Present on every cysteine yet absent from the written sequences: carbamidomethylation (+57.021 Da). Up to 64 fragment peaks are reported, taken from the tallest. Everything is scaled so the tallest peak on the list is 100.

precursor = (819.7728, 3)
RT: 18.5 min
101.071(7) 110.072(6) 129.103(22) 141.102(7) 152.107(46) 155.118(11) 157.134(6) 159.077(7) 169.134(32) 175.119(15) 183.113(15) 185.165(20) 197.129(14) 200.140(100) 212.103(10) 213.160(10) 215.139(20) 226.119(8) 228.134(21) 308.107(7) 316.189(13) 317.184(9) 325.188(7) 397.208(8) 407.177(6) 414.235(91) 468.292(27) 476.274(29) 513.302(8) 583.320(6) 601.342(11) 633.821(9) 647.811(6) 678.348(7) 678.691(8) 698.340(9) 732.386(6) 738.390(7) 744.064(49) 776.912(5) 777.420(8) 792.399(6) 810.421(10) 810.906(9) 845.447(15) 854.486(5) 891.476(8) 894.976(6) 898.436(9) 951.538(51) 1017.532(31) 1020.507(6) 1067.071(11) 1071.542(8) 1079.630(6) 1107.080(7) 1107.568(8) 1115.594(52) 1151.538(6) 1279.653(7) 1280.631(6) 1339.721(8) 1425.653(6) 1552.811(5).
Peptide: NIPVGSTVHNVEMKPGK[Crotonyl]GGQLAR
Confidence: 99%
Other candidates: none in contention
PTMs: crotonylation on K17; Theoretical neutral mass: 2456.2958 Da; Error: +0.3 ppm; Explained intensity: 45%; Backbone bonds with an ion: 12 of 22; Taxon: Escherichia coli; Measured neutral mass: 2456.297 Da; Order not shown by the fragments: N1-I2, G5-T7, N10-V11, E12-M13, G16-K17, G18-A22
Identified fragments:
101.071(7) [imm Q] 110.072(6) [imm H] 129.103(22) [unassigned] 141.102(7) [unassigned] 152.107(46) [unassigned] 155.118(11) [unassigned] 157.134(6) [unassigned] 159.077(7) [unassigned] 169.134(32) [unassigned] 175.119(15) [y1] 183.113(15) [unassigned] 185.165(20) [unassigned] 197.129(14) [unassigned] 200.140(100) [a2] 212.103(10) [unassigned] 213.160(10) [unassigned] 215.139(20) [unassigned] 226.119(8) [unassigned] 228.134(21) [b2] 308.107(7) [unassigned] 316.189(13) [unassigned] 317.184(9) [unassigned] 325.188(7) [b3] 397.208(8) [unassigned] 407.177(6) [unassigned] 414.235(91) [unassigned] 468.292(27) [unassigned] 476.274(29) [y9++] 513.302(8) [unassigned] 583.320(6) [unassigned] 601.342(11) [y6] 633.821(9) [unassigned] 647.811(6) [unassigned] 678.348(7) [unassigned] 678.691(8) [unassigned] 698.340(9) [unassigned] 732.386(6) [unassigned] 738.390(7) [unassigned] 744.064(49) [y21+++] 776.912(5) [y14++] 777.420(8) [y14++ 13C] 792.399(6) [unassigned] 810.421(10) [unassigned] 810.906(9) [unassigned] 845.447(15) [y15++] 854.486(5) [y8] 891.476(8) [unassigned] 894.976(6) [y16++] 898.436(9) [unassigned] 951.538(51) [y9] 1017.532(31) [y19++] 1020.507(6) [unassigned] 1067.071(11) [y20++] 1071.542(8) [unassigned] 1079.630(6) [y10] 1107.080(7) [y21-NH3++] 1107.568(8) [unassigned] 1115.594(52) [y21++] 1151.538(6) [unassigned] 1279.653(7) [unassigned] 1280.631(6) [unassigned] 1339.721(8) [y12] 1425.653(6) [unassigned] 1552.811(5) [unassigned].

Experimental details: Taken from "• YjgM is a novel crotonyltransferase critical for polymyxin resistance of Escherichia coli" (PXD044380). Species sampled: Escherichia coli. Sample conditions: material: whole-cell protein; genotype: wild type; extract: crotonyl-lysine peptide enrichment. Protease: trypsin. Which instrument and fragmentation? Q Exactive and HCD.